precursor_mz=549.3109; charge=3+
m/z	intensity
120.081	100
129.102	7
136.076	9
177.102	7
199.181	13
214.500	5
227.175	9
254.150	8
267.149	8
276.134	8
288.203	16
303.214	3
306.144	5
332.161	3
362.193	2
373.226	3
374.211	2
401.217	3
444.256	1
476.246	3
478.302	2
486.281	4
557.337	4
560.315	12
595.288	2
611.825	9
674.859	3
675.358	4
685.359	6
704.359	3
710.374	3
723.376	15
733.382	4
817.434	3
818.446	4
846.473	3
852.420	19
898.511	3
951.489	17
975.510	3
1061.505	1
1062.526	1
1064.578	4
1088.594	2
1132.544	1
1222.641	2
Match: ILAPYLEIKDSDIR [99%]
Modified residues: none
Formula: C75H124N18O23
Precursor error: +1.3 ppm
Intensity explained: 20%
Backbone bonds with an ion: 7 of 13
From protein: THO complex subunit 1 (Thoc1, Q8R3N6)
Order not fixed by the main ion series: P4-Y5, K9-D12, I13-R14
Peak identities:
- immonium Y, 136.076
- a2, 199.181
- b2, 227.175
- y2, 288.203
- y11^2, 674.859
- y11^2 13C, 675.358
- y12^2, 710.374
- y6, 733.382
- y7, 846.473
- y8, 975.510
- y9, 1088.594
Another precursor seems to contribute: AGFFGTIVEYGAERK (3+, m/z 548.95): b3 276.134, y2 303.214, y5 560.315, y6 723.376, y7 852.420, y8 951.489, y9 1064.578, y11 1222.641

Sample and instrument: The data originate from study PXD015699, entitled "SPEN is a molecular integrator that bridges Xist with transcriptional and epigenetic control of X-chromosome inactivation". Taxonomy: Mus musculus. Digest: trypsin. These are HCD spectra acquired on Q Exactive HF-X.